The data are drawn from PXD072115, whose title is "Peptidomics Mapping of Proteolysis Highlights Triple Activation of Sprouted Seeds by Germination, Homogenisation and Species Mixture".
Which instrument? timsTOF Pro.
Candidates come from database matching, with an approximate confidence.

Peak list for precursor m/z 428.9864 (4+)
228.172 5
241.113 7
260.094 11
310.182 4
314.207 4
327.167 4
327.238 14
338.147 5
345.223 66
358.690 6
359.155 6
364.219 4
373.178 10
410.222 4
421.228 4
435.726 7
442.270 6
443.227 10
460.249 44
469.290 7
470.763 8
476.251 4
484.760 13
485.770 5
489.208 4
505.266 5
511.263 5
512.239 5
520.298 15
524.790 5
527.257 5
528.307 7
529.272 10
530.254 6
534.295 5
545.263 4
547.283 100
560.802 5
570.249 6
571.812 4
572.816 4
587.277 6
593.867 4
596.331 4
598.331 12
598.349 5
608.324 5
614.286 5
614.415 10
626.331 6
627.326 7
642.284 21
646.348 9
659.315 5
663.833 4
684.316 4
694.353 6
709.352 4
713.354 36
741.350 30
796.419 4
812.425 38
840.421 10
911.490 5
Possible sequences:
1. VKVDESRPGVVSDGLR (prob. 0.99)
Theoretical neutral mass: 1711.9217 Da
Intensity explained: 47%
Bond coverage: 11 of 15
Protein: Late embryogenesis abundant protein At3g53040 (LOC101492177, A0A1S3E2A8)
Taxon: Cicer arietinum
Neutral mass: 1711.916 Da
Termini: one end was not made by the enzyme
Ion assignments: {"547.283": "y5", "345.223": "y3", "460.249": "y4", "327.238": "b3", "484.760": "b9^2", "529.272": "y5-18", "443.227": "y4-17", "646.348": "y6", "627.326": "y12-18^2", "528.307": "y10^2", "359.155": "int VSDG", "442.270": "b4", "530.254": "y5-17", "228.172": "b2", "534.295": "b10^2", "911.490": "b8", "476.251": "b9-17^2", "796.419": "b7-18", "571.812": "y11^2"}